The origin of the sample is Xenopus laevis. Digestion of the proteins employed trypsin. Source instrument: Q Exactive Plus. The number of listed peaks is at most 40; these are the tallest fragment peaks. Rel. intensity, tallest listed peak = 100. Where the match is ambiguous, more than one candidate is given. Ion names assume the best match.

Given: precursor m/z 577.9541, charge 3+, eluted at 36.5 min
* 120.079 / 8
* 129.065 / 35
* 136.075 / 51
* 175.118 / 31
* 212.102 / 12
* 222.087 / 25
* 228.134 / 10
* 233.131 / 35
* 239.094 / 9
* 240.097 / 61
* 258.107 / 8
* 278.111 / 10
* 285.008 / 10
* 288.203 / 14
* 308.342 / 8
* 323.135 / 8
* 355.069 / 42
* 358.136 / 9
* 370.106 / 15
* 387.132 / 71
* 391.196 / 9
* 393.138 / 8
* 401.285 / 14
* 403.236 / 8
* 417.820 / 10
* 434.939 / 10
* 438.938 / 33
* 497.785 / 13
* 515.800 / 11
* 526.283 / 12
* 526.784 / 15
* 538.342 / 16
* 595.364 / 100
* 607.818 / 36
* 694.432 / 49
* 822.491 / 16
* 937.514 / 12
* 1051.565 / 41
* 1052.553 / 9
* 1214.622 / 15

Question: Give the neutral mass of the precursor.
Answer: 1730.840 Da, found by subtracting 1.00728 from the m/z and multiplying the difference by 3.

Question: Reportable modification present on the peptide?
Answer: Yes. Mods: oxidation on M3.

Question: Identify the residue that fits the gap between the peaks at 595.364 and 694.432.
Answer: gap=99.068; residue=valine (V); residue mass=99.068

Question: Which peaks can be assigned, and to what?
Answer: 175.12 y1 +R, 288.20 y2 +L, 401.29 y3 +L, 538.34 y4 +H, 595.36 y5 +G, 694.43 y6 +V, 822.49 y7 +Q, 937.51 y8 +D, 1051.57 y9 +N, 526.28 y9++, 1214.62 y10 +Y, 607.82 y10++, 258.11 b2 +EQ, 403.24 y7-NH3++, 240.10 b2-H2O, 387.13 b3-H2O, 228.13 int. QV, 278.11 int. YN, 358.14 int. NDQ, 391.20 int. IYN, 393.14 int. YND, 136.08 imm(Y), 526.78 y9++ isotope

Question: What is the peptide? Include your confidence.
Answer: EQM(ox)IYNDQVGHLLR (very high)